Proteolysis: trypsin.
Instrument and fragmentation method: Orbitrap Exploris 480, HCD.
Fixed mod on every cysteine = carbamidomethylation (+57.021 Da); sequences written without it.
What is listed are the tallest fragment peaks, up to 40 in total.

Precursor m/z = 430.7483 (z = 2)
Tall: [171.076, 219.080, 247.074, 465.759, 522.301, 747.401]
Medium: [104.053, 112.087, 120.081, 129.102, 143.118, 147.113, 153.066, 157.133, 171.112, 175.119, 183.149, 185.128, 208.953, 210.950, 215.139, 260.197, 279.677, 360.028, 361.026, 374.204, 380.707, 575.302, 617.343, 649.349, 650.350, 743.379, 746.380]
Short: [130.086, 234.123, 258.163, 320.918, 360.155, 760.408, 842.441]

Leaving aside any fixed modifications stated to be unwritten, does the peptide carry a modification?
No, none.

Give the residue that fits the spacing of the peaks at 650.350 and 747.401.
The match is proline (P): gap 97.051, residue mass 97.053.

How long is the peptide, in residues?
Length: 7 residues.

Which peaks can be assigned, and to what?
147.113: y1 +K | 650.350: y5 | 747.401: y6 +P | 374.204: y6^2 | 129.102: y1-H2O | 130.086: y1-NH3 | 183.149: a2 | 120.081: Imm-F

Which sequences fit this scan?
IPNFIEK
Estimated probability: 85%
Alternatives: IPFLNEK 10%
Another sequence also explains some of the peaks.

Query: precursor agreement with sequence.
The error is +2.0 ppm relative to the theoretical m/z of 430.7475.

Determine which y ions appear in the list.
y1, y5 and y6.

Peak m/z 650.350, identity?
m/z: 650.350 | Ion: y5 | Description: the last 5 residues (NFIEK), charge 1+